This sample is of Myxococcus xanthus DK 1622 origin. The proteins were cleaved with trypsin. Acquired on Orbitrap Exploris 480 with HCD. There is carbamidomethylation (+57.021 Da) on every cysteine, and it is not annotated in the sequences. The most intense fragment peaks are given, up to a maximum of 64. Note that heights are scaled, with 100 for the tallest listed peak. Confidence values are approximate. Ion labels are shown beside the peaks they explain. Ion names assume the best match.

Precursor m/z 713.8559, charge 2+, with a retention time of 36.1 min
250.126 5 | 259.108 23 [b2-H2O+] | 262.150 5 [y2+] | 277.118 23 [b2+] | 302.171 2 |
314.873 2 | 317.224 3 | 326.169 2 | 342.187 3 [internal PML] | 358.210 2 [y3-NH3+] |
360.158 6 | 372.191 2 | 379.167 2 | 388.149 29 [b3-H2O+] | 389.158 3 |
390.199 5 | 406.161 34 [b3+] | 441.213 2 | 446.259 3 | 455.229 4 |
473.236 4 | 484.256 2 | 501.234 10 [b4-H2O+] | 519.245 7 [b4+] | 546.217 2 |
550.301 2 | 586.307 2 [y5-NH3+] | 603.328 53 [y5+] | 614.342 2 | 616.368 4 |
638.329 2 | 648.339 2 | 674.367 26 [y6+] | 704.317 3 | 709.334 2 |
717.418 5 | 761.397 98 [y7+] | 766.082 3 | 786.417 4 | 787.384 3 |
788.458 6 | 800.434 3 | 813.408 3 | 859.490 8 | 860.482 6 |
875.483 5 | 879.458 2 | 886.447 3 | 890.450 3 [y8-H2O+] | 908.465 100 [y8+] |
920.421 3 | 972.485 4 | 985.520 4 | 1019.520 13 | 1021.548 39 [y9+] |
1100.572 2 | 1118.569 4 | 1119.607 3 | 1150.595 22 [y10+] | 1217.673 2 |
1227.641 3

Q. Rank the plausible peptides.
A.
* EFELFSAPMLSR (almost certain, 99%)
Likely also present: SMLSDGTVEVVCAATGLEGLK, charge 3, m/z 713.02; its peaks: y4+ (446.26), y6+ (616.37), y7+ (717.42), y9+ (859.49), y10+ (1019.52)